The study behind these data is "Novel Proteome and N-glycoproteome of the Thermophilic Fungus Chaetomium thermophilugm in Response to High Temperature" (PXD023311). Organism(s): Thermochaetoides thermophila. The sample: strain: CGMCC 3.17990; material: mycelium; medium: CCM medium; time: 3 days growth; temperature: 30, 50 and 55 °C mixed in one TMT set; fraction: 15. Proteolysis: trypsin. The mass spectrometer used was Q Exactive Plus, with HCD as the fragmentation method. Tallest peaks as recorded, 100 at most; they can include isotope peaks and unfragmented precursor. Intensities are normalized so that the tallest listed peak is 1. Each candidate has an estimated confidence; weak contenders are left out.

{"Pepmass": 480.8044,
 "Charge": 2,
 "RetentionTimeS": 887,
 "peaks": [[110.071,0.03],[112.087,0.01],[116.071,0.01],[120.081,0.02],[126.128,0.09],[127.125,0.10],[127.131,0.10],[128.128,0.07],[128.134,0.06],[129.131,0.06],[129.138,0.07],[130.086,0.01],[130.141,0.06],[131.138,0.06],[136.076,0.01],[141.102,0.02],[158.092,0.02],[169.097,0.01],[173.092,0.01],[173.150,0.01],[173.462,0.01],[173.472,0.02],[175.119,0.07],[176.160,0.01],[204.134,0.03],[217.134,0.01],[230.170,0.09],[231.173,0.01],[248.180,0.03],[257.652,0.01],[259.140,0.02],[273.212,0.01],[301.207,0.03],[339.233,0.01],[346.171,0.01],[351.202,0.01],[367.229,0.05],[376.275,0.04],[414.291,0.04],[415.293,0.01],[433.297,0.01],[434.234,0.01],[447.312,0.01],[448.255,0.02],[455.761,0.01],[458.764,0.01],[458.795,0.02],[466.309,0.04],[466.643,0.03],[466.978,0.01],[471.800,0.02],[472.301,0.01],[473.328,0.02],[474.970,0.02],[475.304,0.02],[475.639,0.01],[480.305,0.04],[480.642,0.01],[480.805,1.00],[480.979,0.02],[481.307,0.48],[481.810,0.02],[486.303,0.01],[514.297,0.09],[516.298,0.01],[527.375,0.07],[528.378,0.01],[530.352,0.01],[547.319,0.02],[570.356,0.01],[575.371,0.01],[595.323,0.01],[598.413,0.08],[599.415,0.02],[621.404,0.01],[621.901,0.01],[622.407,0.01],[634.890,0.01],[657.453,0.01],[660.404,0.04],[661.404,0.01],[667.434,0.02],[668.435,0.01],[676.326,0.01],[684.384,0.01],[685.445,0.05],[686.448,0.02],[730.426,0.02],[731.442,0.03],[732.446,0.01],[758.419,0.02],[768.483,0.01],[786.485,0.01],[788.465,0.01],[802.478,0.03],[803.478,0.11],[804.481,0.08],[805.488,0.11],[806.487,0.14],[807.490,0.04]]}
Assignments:
| m/z | ion |
|---|---|
| 175.12 | y1 |
| 434.23 | y4 |
| 547.32 | y5 |
| 660.40 | y6 |
| 301.21 | b1 |
| 414.29 | b2 |
| 527.38 | b3 |
| 598.41 | b4 |
| 685.45 | b5 |
| 786.49 | b6 |
| 158.09 | y1-NH3 |
| 259.14 | y2-NH3 |
| 346.17 | y3-NH3 |
| 667.43 | b5-H2O |
| 768.48 | b6-H2O |
| 273.21 | a1 |
| 657.45 | a5 |
| 471.80 | parent-H2O++ |
| 480.81 | parent++ |
| 112.09 | R-NH3 immonium |
| 230.17 | cleaved tag |
| 126.13 | tag reporter |
| 127.13 | tag reporter |
| 127.13 | tag reporter |
| 128.13 | tag reporter |
| 128.13 | tag reporter |
| 129.13 | tag reporter |
| 129.14 | tag reporter |
| 130.14 | tag reporter |
| 131.14 | tag reporter |
| 231.17 | cleaved tag iso1 |
| 415.29 | b2 iso1 |
| 472.30 | parent-H2O++ iso1 |
| 481.31 | parent++ iso1 |
| 481.81 | parent++ iso2 |
| 528.38 | b3 iso1 |
| 599.42 | b4 iso1 |
| 661.40 | y6 iso1 |
| 668.44 | b5-H2O iso1 |
| 686.45 | b5 iso1 |
Best candidate: [TMT6plex]-ALLASTR
ID confidence: 0.99
Elemental formula: C39[13C]4H78N11[15N]O12; Calculated mass: 959.5967 Da; Precursor mass error: -2.5 ppm; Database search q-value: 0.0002; Protein: Sec39 domain-containing protein (CTHT_0065010, G0SG47); Position in protein: 416-422; Species: Chaetomium thermophilum